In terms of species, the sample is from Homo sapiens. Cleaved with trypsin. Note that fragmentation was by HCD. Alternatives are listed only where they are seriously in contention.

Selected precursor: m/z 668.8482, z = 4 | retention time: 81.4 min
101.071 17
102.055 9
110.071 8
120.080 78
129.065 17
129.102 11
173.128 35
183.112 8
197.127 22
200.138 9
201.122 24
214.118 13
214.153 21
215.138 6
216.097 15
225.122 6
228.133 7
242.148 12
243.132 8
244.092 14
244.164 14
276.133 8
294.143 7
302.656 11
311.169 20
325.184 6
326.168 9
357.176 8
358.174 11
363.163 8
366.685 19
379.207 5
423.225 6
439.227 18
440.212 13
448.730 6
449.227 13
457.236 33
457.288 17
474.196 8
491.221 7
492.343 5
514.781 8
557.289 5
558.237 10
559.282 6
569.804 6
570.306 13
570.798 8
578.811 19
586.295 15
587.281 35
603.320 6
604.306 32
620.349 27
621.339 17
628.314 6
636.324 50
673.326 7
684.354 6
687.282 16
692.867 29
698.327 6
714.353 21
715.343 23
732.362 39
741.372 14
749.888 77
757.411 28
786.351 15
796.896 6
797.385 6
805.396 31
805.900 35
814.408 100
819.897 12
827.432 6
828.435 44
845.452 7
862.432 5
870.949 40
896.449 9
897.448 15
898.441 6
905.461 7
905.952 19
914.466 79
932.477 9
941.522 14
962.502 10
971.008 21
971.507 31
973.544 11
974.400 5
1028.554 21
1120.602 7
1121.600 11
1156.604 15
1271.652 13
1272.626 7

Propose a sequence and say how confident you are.
QITNFQLSIENLDQSLAHYGRPK - 99%

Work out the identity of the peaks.
y14^2 814.408
y16^2 914.466
immonium F 120.080
y13^2 749.888
y11^2 636.324
y7 828.435
y15^2 870.949
b6 732.362
y14-17^2 805.900
LS-28 internal 173.128
b5-17 587.281
b4 457.236
b5 604.306
y14-18^2 805.396
y17^2 M+1 971.507
y12^2 692.867
y6 757.411
y5 620.349
LS internal 201.122
b6-17 715.343
IT-18 internal 197.127
y17^2 971.008
y9 1028.554
b6-18 714.353
a2 214.153
y10^2 578.811
y16-17^2 905.952
b4-18 439.227
a1 101.071
y4 457.288
b5-18 586.295
TN internal 216.097
y10 1156.604
y8 941.522
y13-17^2 741.372
EN internal 244.092
y2 244.164
y11 1271.652
b4-17 440.212
b2 242.148
y1-18 129.102
y17-17^2 962.502
immonium E 102.055
b8 932.477
b3-17 326.168
NL-28 internal 200.138
IEN internal 357.176
immonium H 110.071
FQ internal 276.133
IE internal 243.132
LS-18 internal 183.112
y9^2 514.781
TNF internal 363.163
NL internal 228.133
y16-18^2 905.461
b7 845.452
TNFQ internal 491.221
b3-18 325.184
b7-18 827.432
y12-17^2 684.354
b2-17 225.122
IT internal 215.138
y10-18^2 569.804
y5-17 603.320
y6^2 379.207
y15-17^2 862.432

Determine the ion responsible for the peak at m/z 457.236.
The peak at m/z 457.236 comes from b4, that is, the first 4 residues (QITN), charge 1+.

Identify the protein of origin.
Proto-oncogene vav (VAV1, P15498), residues 382 to 404.